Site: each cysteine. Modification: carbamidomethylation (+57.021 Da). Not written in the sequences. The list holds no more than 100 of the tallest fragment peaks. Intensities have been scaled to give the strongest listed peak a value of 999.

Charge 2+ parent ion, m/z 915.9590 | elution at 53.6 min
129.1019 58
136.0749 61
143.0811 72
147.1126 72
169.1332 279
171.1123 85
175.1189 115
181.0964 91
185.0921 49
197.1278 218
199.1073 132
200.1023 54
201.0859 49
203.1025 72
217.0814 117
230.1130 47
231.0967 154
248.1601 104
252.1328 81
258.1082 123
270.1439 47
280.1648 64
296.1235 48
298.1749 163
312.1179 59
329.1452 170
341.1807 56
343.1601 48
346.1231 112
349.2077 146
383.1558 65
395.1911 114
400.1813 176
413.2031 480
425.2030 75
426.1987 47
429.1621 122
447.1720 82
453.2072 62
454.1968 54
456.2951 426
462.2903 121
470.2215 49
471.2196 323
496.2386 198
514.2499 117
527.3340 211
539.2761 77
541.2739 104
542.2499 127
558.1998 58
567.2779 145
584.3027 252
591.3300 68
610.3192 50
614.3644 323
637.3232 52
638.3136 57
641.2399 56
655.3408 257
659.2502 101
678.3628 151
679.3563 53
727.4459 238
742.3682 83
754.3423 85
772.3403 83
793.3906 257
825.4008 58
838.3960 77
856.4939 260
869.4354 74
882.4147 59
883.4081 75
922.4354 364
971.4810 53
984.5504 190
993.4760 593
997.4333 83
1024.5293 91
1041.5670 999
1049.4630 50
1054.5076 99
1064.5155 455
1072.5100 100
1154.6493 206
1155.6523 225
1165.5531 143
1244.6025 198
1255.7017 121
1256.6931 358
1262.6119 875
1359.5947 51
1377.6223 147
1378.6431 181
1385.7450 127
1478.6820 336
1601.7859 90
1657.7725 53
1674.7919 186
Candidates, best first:
  TESEETLGQELSAPAIR | firm, 99%
PTMs: none | Calculated mass: 1829.9007 Da | Share of listed intensity explained: 27% | Bonds covered: 12 of 16 | From protein: tRNA (guanine-N(7)-)-methyltransferase (TRM8, A0A8S9A4T4) | Residues: 77-93 | Organism: Sordaria macrospora | Observed mass: 1829.903 Da | Order taken from the database: T1-E2, S3-E4, P14-I16
Peak labels: y1 at 175.1189; y4 at 456.2951; y5 at 527.3340; y6 at 614.3644; y7 at 727.4459; y8 at 856.4939; y9 at 984.5504; y10 at 1041.5670; y11 at 1154.6493; y12 at 1255.7017; b2 at 231.0967; b4 at 447.1720; y10-NH3 at 1024.5293; b4-H2O at 429.1621; b5-H2O at 558.1998; b6-H2O at 659.2502; b7-H2O at 772.3403; a2 at 203.1025; internal-ESE at 346.1231; y11 13C at 1155.6523
Likely interfering peptide: AAQEALASTGATPVTDPTAAEDSELTTK (3+, m/z 916.11): b2 at 143.0811; y1 at 147.1126; y2 at 248.1601; y3 at 349.2077; b4 at 400.1813; y4 at 462.2903; b5 at 471.2196; b6 at 584.3027; b7 at 655.3408; y6 at 678.3628; b8 at 742.3682; y7 at 793.3906; y8 at 922.4354; b11 at 971.4810; y9 at 993.4760; y10 at 1064.5155; y11 at 1165.5531; y12 at 1262.6119; y14 at 1478.6820

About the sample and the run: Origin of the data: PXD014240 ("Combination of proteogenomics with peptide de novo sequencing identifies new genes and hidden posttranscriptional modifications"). In terms of species, the sample is from Sordaria macrospora. Sample details: strain: R19027 (wild type); genotype: wild type; genome: PRJNA391581; material: mycelium; time: 7 days; medium: BMM liquid medium; method: trypsin digestion, pH 8. Peptides were generated by digestion with trypsin.